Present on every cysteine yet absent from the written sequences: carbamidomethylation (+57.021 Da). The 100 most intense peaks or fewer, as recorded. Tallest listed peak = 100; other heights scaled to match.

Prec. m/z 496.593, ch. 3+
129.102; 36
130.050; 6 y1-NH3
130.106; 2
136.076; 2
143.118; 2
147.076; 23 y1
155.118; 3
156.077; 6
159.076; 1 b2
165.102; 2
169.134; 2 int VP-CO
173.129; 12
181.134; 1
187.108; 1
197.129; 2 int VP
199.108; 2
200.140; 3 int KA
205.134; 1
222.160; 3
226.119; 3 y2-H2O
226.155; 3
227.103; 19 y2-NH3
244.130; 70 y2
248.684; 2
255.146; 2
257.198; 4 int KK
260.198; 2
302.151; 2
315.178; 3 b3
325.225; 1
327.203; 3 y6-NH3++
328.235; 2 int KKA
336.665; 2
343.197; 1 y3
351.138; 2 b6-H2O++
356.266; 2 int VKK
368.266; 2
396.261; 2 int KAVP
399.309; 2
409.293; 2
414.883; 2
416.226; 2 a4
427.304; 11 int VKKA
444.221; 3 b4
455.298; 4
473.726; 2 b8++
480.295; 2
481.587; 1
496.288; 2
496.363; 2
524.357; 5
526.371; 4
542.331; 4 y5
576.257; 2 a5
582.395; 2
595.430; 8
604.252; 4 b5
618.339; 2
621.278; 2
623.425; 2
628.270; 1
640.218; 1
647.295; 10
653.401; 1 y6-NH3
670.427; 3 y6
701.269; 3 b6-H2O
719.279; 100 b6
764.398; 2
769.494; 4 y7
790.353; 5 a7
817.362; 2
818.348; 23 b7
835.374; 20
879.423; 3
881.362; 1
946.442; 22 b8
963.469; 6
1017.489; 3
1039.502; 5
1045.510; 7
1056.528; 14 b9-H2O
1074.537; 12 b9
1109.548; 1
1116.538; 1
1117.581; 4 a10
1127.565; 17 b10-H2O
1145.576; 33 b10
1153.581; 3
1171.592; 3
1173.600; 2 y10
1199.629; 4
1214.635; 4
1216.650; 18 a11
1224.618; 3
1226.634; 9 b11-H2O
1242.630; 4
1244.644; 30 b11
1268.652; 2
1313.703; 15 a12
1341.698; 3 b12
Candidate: GTRECDVKKAVPQ
How sure: 99%
Modified residues: only the fixed ones
Formula: C61H106N20O21S
Calculated mass: 1486.7562 Da
Matched intensity: 70%
Bond coverage: 11 of 12
Protein match: RRM domain-containing protein (sqd-1, Q4W5P0)
Location: 176-188
Species: Caenorhabditis elegans
Residues the ladder does not order: G1-T2

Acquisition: The sample was sourced from Caenorhabditis elegans. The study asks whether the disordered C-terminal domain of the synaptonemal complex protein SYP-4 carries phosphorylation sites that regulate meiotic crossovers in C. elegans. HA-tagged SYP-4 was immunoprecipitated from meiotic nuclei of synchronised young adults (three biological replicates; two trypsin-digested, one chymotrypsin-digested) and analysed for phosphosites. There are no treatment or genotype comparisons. Sample conditions: strain: syp-4::ha(ie29); gfp::cosa-1(meIs8); genotype: HA-tagged SYP-4, GFP-tagged COSA-1; material: meiotic nuclei from germline; time: young adult (48 hours after L1); medium: peptone-enriched nematode growth medium with E. coli OP50; treatment: bait: anti-HA antibody (SYP-4::HA); extract: anti-HA immunoprecipitation, in-gel digestion. Digest: chymotrypsin.